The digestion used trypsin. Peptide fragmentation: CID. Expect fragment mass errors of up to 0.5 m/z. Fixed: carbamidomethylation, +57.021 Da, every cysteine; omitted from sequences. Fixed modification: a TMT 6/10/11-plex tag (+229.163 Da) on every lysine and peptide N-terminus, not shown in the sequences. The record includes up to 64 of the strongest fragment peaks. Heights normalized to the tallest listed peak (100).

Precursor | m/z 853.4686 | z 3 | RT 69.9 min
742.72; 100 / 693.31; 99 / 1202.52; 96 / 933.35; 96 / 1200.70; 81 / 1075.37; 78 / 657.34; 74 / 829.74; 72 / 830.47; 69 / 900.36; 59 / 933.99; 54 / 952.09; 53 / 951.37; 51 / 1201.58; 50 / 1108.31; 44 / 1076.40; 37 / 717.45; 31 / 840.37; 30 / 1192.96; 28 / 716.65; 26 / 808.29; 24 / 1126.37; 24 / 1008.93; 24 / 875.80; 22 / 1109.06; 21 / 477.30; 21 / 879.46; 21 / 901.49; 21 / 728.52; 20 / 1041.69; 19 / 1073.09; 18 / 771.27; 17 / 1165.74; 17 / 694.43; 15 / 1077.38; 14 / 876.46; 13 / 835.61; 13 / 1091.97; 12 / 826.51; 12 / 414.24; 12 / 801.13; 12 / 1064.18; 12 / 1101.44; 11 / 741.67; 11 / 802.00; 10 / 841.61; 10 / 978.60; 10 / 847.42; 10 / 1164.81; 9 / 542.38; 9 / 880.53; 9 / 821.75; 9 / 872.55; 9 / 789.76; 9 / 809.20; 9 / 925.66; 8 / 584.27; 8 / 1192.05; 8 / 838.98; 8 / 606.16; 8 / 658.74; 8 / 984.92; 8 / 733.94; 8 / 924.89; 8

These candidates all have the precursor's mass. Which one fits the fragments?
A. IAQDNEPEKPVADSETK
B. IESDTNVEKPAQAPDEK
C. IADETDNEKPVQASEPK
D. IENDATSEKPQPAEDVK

A, that is, IAQDNEPEKPVADSETK. Compare the matched b and y ions: 25 for A, 6 for B, 10 for C and 3 for D.

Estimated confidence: 99%
Peak identities: [(742.72, "b9^2"), (693.31, "y4"), (933.35, "b13^2"), (1075.37, "y8"), (657.34, "b4"), (829.74, "y11^2"), (900.36, "b6"), (951.37, "y13^2"), (1108.31, "y16^2"), (1076.40, "y8 iso1"), (840.37, "b11^2"), (808.29, "y5"), (1126.37, "b8"), (1008.93, "y14^2"), (875.80, "b12^2"), (477.30, "y2"), (879.46, "y6"), (901.49, "b6 iso1"), (1041.69, "b15^2"), (1073.09, "y15^2"), (771.27, "b5"), (694.43, "y4 iso1"), (1091.97, "b16^2"), (414.24, "b2"), (847.42, "p-18^3"), (542.38, "b3"), (880.53, "y6 iso1"), (809.20, "y5 iso1"), (606.16, "y3")]